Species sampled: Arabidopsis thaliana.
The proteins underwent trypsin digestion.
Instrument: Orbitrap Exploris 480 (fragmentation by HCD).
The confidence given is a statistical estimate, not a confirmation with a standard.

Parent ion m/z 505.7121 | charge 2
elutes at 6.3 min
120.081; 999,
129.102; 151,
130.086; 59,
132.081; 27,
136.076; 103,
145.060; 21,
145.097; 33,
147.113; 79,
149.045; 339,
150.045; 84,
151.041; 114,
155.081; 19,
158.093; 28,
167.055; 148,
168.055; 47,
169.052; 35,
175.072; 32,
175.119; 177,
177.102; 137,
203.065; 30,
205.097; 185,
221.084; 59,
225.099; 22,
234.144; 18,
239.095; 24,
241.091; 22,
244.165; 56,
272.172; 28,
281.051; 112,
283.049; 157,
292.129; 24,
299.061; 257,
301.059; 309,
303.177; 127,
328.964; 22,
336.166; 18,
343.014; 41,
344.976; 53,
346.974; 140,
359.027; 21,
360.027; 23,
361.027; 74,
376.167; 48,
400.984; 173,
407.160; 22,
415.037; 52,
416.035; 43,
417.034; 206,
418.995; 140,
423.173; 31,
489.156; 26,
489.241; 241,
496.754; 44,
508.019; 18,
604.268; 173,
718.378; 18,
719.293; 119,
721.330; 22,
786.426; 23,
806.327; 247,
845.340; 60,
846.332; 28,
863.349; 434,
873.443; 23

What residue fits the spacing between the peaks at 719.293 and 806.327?
Observed difference: 87.034. Matching residue: serine (S). Residue mass: 87.032.

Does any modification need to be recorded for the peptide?
The answer is no.

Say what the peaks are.
120.081 Imm-F | 863.349 y8+ | 806.327 y7+ | 489.241 y4+ | 205.097 b2+ | 175.119 y1+ | 604.268 y5+ | 177.102 a2+ | 303.177 y2+ | 719.293 y6+ | 845.340 y8-H2O+ | 175.072 int. SD-CO | 423.173 y8-H2O++ | 203.065 int. SD | 158.093 y1-NH3+ | 292.129 b3+ | 407.160 b4+ | 145.060 int. GS

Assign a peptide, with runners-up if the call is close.
FGSDDGEQR
Est. probability: 99%

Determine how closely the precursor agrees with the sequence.
Against the calculated m/z of 505.7123, the error is -0.4 ppm.

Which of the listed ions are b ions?
b2, b3 and b4.

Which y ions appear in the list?
y1, y2, y4, y5, y6, y7 and y8.